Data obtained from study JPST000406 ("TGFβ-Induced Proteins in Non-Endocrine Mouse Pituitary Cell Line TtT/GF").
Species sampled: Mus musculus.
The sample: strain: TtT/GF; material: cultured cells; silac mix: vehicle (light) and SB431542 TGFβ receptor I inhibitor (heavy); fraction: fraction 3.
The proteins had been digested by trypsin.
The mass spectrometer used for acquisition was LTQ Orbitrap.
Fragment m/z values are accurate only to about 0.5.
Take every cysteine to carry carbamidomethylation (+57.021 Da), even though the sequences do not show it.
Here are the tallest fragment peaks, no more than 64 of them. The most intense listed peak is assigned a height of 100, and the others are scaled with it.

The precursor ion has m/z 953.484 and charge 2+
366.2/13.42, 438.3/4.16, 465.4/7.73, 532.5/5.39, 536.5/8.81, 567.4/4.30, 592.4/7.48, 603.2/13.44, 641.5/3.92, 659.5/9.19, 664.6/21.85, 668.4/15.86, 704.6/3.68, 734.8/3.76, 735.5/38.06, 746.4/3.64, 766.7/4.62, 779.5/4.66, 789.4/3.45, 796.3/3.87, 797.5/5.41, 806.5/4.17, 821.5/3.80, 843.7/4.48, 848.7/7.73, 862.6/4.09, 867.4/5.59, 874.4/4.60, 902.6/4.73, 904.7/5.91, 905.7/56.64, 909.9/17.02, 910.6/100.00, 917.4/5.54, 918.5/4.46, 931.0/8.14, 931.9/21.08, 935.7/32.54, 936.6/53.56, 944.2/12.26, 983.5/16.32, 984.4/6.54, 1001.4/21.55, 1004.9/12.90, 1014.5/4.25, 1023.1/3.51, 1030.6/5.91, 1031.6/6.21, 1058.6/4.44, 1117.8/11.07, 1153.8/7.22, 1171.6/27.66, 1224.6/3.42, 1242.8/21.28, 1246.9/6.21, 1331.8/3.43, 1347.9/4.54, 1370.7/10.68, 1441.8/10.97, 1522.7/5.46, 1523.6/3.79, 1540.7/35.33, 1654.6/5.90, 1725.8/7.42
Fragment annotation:
m/z 366.2: y3
m/z 465.4: y4
m/z 536.5: y5
m/z 664.6: y6
m/z 735.5: y7
m/z 848.7: y8
m/z 905.7: y9
m/z 1004.9: y10
m/z 1117.8: y11
m/z 1246.9: y12
m/z 1347.9: y13
m/z 789.4: b7
m/z 902.6: b8
m/z 1001.4: b9
m/z 1058.6: b10
m/z 1171.6: b11
m/z 1242.8: b12
m/z 1370.7: b13
m/z 1441.8: b14
m/z 1540.7: b15
m/z 1725.8: b17
m/z 983.5: b9-18
m/z 1153.8: b11-18
m/z 1224.6: b12-18
m/z 874.4: a8
m/z 1030.6: a10
Possible peptides:
1) NEEDATELVGLAQAVNAR(+6) 99%
Protein: Ubiquitin-like modifier-activating enzyme 1 (Uba1, Q02053); Taxon: Mus musculus